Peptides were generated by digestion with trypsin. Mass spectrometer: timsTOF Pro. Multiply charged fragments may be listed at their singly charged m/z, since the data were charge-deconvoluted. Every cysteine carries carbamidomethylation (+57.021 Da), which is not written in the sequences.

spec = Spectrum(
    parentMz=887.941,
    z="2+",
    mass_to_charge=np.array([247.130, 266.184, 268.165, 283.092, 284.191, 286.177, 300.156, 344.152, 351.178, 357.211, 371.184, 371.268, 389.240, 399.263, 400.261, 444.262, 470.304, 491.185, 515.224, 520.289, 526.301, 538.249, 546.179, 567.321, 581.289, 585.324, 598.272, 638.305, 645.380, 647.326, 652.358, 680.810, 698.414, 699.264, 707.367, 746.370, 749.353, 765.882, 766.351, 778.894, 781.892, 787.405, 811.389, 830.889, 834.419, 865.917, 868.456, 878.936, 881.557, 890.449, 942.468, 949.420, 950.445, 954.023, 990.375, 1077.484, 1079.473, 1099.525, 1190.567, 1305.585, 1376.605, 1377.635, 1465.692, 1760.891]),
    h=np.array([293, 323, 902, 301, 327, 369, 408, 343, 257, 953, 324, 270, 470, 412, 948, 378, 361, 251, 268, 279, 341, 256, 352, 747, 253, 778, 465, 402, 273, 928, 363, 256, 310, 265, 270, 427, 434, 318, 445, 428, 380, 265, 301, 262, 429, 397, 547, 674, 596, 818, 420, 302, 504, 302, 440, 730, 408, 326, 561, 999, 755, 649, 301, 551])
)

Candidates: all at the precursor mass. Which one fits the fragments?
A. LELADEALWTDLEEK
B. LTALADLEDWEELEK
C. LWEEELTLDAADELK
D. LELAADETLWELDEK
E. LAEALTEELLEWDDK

Option B. Number of matched b and y ions: 0 for A, 12 for B, 1 for C, 0 for D and 0 for E.

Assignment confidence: confident
Matched peaks: 268.165 -> b3-H2O; 286.177 -> b3; 300.156 -> LAD internal; 371.268 -> a4; 389.240 -> y3; 399.263 -> b4; 470.304 -> b5; 567.321 -> b6-H2O; 585.324 -> b6; 647.326 -> y5; 698.414 -> b7; 878.936 -> precursor-H2O^2+; 942.468 -> b9; 1077.484 -> y8; 1190.567 -> y9; 1305.585 -> y10; 1376.605 -> y11